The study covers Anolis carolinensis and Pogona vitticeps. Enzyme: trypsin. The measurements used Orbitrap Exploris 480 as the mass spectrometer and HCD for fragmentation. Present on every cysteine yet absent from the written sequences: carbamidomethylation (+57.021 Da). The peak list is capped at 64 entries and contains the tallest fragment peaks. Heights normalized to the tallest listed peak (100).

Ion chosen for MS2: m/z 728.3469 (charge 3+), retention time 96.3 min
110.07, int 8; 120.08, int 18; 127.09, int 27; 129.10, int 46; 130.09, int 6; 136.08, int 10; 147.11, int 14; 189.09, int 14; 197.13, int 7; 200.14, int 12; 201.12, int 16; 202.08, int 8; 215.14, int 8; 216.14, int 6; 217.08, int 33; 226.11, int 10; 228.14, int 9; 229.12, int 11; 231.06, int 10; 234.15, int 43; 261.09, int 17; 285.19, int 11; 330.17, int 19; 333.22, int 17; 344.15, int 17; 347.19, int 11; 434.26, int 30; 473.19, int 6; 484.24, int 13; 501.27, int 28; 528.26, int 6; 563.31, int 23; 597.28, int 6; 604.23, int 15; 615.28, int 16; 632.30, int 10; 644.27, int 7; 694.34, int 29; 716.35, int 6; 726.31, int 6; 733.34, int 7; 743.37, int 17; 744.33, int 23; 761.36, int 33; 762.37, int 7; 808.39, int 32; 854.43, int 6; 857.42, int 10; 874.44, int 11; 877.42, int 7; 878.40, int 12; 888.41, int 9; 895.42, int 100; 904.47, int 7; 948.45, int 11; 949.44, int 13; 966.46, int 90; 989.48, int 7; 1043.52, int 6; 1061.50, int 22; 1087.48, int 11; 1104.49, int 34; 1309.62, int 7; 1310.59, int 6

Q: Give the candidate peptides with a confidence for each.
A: SELK(carb)MEIDDLASNMETVSK (90%)

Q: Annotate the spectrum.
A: 895.42 -> y8 | 966.46 -> y9 | 129.10 -> y1-H2O | 234.15 -> y2 | 1104.49 -> b9 | 761.36 -> b6 | 217.08 -> b2 | 808.39 -> y7 | 434.26 -> y4 | 694.34 -> y6 | 501.27 -> b4 | 563.31 -> y5 | 744.33 -> b6-NH3 | 330.17 -> b3 | 344.15 -> internal IDD | 333.22 -> y3 | 261.09 -> internal ME | 615.28 -> b5-NH3 | 201.12 -> internal TV | 189.09 -> a2 | 147.11 -> y1 | 484.24 -> b4-NH3 | 949.44 -> y9-NH3 | 878.40 -> y8-NH3 | 285.19 -> internal LK(carb) | 229.12 -> internal ID | 874.44 -> b7 | 948.45 -> y9-H2O | 231.06 -> internal DD | 857.42 -> b7-NH3 | 632.30 -> b5 | 202.08 -> internal SN | 877.42 -> y8-H2O | 473.19 -> internal EIDD | 216.14 -> y2-H2O | 130.09 -> y1-NH3